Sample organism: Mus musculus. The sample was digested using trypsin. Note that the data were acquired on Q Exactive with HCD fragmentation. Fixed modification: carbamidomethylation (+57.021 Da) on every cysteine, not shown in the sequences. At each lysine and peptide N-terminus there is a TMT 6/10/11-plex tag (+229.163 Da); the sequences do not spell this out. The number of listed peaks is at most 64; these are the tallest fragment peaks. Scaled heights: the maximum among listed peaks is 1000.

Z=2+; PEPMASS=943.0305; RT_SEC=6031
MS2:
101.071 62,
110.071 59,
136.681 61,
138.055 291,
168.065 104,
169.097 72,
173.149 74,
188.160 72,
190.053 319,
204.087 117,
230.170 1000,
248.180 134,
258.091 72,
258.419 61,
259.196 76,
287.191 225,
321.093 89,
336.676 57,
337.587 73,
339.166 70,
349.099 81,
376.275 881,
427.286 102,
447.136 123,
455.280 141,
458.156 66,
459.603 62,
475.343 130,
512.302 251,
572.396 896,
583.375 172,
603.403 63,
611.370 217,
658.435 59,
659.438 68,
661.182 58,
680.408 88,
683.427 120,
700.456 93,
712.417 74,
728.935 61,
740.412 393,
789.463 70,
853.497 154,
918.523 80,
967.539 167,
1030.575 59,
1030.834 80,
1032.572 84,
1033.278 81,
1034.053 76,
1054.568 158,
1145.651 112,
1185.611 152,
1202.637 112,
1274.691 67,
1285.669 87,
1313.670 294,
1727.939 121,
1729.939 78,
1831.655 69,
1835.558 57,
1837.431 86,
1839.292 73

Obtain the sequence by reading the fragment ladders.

The 2+ precursor at m/z 943.0305 corresponds to a neutral mass of 1884.046 Da.

y-ion ladder, read starting at the C-terminus, from H2O plus a proton (19.018):
y1 376.275: +357.257 = K(+229.16)
y2 475.343: +99.068 = V
y3 572.396: +97.053 = P
y4 700.456: +128.060 = Q
y6 918.523: +218.067 = a gap that may be A + M(+15.99), or M + S (this step gives no order)
y7 1032.572: +114.049 = N
y8 1145.651: +113.079 = L/I
y9 1274.691: +129.040 = E
Going from the last y ion to the whole peptide (MH+): 610.36 = a gap of unknown composition

The b series goes from the N-terminus, and its starting value is a proton (1.007):
b1 287.191: +286.184 = G with the terminal +229.16
b3 455.280: +168.089 = a gap that may be A + P (this step gives no order)
b4 512.302: +57.022 = G
b5 611.370: +99.068 = V
b6 740.412: +129.042 = E
b7 853.497: +113.085 = L/I
b8 967.539: +114.042 = N
b9 1054.568: +87.029 = S
b10 1185.611: +131.043 = M
b11 1313.670: +128.059 = Q
Delta (MH+ - H2O - last b): 553.37 = a gap of unknown composition

Sequence with mass gaps: G[168.089 Da]GVELNSMQPVK. Mass does not tell L from I, so L stands for either.

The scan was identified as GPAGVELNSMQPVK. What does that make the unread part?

168.089: PA, 168.090 by calculation
Calculated mass 1884.054 Da; observed 1884.046 Da.

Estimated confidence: very high
Marked peaks: [(101.07, "imm(Q)"), (169.10, "int(PA)"), (230.17, "cleaved tag"), (259.20, "a1"), (287.19, "b1"), (376.28, "y1"), (427.29, "a3"), (455.28, "b3"), (475.34, "y2"), (512.30, "b4"), (572.40, "y3"), (583.38, "a5"), (611.37, "b5"), (683.43, "y4-NH3"), (700.46, "y4"), (712.42, "a6"), (740.41, "b6"), (853.50, "b7"), (918.52, "y6"), (967.54, "b8"), (1032.57, "y7"), (1054.57, "b9"), (1145.65, "y8"), (1185.61, "b10"), (1274.69, "y9"), (1285.67, "a11"), (1313.67, "b11")]